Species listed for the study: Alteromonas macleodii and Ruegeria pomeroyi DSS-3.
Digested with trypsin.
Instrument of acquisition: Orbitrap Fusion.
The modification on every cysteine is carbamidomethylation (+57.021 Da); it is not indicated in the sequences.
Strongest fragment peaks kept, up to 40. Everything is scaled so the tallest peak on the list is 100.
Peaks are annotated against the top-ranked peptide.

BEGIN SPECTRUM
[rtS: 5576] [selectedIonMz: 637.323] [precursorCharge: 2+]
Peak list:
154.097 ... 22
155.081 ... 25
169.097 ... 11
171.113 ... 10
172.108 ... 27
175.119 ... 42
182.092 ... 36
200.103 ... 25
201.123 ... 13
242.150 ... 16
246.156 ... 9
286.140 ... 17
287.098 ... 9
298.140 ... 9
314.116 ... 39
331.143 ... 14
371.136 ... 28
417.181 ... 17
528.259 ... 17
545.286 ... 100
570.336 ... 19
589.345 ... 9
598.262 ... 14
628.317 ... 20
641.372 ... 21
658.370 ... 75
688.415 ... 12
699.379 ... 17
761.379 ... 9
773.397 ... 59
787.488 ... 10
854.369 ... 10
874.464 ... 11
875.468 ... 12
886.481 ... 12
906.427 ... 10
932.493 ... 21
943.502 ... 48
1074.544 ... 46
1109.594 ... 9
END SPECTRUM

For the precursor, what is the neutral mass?
Computed: 1272.631 Da. Method: (m/z − 1.00728) × 2.

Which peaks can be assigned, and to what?
175.119: y1, 246.156: y2, 545.286: y5, 658.370: y6, 773.397: y7, 886.481: y8, 943.502: y9, 1074.544: y10, 200.103: b2, 331.143: b3, 528.259: y5-NH3, 182.092: b2-H2O, 314.116: b3-NH3, 371.136: b4-NH3, 598.262: b6-H2O, 172.108: a2, 628.317: prec-H2O²⁺, 169.097: int. PA, 171.113: int. GL, 286.140: int. GLD, 417.181: int. MGLD

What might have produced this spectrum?
QAMGLDIPAMAR
Conf.: 99%
Likely interfering peptide: AGIVGSFPALNAR, charge 2, m/z 636.86; its peaks: 242.150: b3, 641.372: y6, 875.468: y8, 932.493: y9